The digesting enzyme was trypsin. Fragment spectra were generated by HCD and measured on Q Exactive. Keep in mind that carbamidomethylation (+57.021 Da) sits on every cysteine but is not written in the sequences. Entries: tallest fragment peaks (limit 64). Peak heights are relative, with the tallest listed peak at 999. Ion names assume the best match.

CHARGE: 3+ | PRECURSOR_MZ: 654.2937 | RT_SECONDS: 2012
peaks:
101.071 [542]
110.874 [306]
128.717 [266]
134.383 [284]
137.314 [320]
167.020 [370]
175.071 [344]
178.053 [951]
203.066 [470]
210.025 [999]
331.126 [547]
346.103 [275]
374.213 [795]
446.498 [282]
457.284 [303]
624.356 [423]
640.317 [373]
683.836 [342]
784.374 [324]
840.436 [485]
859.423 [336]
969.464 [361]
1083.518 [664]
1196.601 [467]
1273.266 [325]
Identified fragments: 374.213 = y3+ +AQR; 624.356 = y5+ +HI; 840.436 = y7+ +SE; 969.464 = y8+ +E; 1083.518 = y9+ +N; 1196.601 = y10+ +L; 203.066 = b2+ +SD; 331.126 = b3+ +Q; 175.071 = a2+; 101.071 = imm(Q)
Proposed peptide: SDQAESM[Oxidation]LNESEHIAQR 99%
Error: +0.0 ppm
Explained intensity: 46%
Precursor neutral mass: 1959.859 Da
Order not shown by the fragments: S1-D2, A4-M7, S11-E12, H13-I14, A15-R17